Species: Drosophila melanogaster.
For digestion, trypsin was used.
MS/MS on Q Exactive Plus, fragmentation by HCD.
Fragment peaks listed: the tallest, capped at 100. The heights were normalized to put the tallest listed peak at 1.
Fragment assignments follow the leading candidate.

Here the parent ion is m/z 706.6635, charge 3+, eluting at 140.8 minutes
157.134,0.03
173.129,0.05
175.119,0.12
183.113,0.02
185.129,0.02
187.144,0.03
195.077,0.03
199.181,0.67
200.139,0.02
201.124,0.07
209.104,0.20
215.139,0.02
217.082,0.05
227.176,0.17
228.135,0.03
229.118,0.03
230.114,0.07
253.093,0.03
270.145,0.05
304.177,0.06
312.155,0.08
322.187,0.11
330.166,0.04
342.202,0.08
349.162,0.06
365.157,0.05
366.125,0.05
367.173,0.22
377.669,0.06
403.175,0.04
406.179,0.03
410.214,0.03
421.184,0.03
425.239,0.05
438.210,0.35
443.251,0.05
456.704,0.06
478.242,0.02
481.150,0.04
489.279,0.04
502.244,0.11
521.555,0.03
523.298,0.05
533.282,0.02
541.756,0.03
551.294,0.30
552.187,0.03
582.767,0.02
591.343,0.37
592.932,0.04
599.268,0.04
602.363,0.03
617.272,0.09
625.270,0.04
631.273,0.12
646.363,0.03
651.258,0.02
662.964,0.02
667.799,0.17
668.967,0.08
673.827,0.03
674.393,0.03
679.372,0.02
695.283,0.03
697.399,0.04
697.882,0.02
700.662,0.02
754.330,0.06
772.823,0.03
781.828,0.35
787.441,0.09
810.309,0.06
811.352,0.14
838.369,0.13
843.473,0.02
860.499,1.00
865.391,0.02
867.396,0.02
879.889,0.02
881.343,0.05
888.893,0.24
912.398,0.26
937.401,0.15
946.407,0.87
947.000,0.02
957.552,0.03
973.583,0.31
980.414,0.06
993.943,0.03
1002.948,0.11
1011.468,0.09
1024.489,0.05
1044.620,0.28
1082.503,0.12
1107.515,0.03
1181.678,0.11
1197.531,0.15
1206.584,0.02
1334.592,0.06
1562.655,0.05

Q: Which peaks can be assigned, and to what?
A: 175.119 y1 +R, 403.175 y2 +C(nem), 502.244 y3 +V, 617.272 y4 +D, 754.330 y5 +H, 377.669 y5 2+, 811.352 y6 +G, 406.179 y6 2+, 912.398 y7 +T, 456.704 y7 2+, 1011.468 y8 +V, 1082.503 y9 +A, 541.756 y9 2+, 1197.531 y10 +D, 599.268 y10 2+, 1334.592 y11 +H, 667.799 y11 2+, 1562.655 y12 +C(nem), 781.828 y12 2+, 838.369 y13 2+ +I, 888.893 y14 2+ +T, 592.932 y14 3+, 946.407 y15 2+ +D, 631.273 y15 3+, 1002.948 y16 2+ +I, 668.967 y16 3+, 227.176 b2 +LI, 342.202 b3 +D, 443.251 b4 +T, 1107.515 b9, 1206.584 b10 +V, 772.823 y12-H2O 2+, 879.889 y14-H2O 2+, 937.401 y15-H2O 2+, 993.943 y16-H2O 2+, 425.239 b4-H2O, 673.827 b12-H2O 2+, 199.181 a2, 700.662 prec-H2O 3+, 173.129 int(VT-CO), 183.113 int(VT-H2O), 187.144 int(TI-CO), 201.124 int(VT), 215.139 int(TI), 217.082 int(DT), 229.118 int(ID), 253.093 int(HD), 312.155 int(IDT-H2O), 330.166 int(IDT), 366.125 int(C(nem)H), 481.150 int(C(nem)HD), 552.187 int(C(nem)HDA)

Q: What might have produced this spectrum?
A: LIDTIC(nem)HDAVTGHDVC(nem)R
Confidence in the match: confident, 99%
Also possible: -
Further peaks fit a co-eluting peptide: TQHAIPLNFLTR [z=2] - 230.114 b2, 367.173 b3, 438.210 b4, 551.294 b5, 860.499 y7, 973.583 y8, 1044.620 y9, 1181.678 y10